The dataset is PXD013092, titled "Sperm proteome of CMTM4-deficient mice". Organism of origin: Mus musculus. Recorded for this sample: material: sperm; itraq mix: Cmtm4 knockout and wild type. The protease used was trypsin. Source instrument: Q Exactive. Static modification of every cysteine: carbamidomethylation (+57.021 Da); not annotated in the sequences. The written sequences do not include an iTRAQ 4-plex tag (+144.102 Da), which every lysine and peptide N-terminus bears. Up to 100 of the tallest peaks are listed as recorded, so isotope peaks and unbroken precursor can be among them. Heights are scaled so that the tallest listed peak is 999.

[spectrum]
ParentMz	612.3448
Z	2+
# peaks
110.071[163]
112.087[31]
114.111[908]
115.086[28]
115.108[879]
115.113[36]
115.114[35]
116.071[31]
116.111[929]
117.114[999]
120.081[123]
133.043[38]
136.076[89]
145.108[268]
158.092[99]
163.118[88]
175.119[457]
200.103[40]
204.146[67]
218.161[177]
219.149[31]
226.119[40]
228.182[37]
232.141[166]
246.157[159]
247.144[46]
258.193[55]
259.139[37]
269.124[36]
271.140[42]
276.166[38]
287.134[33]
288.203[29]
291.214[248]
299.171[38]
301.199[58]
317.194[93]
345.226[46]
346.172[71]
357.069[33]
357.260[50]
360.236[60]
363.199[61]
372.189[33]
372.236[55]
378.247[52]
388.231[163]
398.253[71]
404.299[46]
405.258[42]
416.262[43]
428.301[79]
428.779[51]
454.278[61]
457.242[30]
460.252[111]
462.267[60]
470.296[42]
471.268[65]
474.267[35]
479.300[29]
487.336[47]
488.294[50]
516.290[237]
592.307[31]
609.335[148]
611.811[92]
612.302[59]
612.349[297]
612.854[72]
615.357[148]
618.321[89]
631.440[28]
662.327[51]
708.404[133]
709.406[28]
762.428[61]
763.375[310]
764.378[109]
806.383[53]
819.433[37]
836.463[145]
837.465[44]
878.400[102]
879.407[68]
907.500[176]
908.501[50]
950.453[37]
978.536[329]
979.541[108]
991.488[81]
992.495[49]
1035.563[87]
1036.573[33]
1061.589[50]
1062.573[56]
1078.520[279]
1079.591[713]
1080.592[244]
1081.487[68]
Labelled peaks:
m/z 112.087: Imm-R-NH3
m/z 114.111: tag reporter
m/z 115.108: tag reporter
m/z 115.113: tag reporter
m/z 115.114: tag reporter
m/z 116.111: tag reporter
m/z 117.114: tag reporter
m/z 120.081: Imm-F
m/z 145.108: cleaved tag
m/z 158.092: y1-NH3
m/z 175.119: y1
m/z 218.161: a1
m/z 246.157: b1
m/z 259.139: y2-NH3
m/z 271.140: internal AAQ
m/z 276.166: y2
m/z 299.171: internal AQV
m/z 317.194: b2
m/z 346.172: y3-NH3
m/z 360.236: a3
m/z 363.199: y3
m/z 388.231: b3
m/z 462.267: y4
m/z 488.294: a4
m/z 516.290: b4
m/z 592.307: y5-NH3
m/z 609.335: y5
m/z 612.349: p^2
m/z 612.854: p^2+i
m/z 615.357: b5
m/z 708.404: y6
m/z 709.406: y6+i
m/z 762.428: b6
m/z 819.433: y7-NH3
m/z 836.463: y7
m/z 837.465: y7+i
m/z 907.500: y8
m/z 908.501: y8+i
m/z 978.536: y9
m/z 979.541: y9+i
Putative IDs: {"TAAQVFVSTR": 0.99}
Elemental formula: C51[13C]3H90N15[15N]O16
Precursor mass error: -3.4 ppm
Cleavages seen: 9 of 9
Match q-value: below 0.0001
Measured neutral mass: 1222.675 Da
Order not fixed by the main ion series: none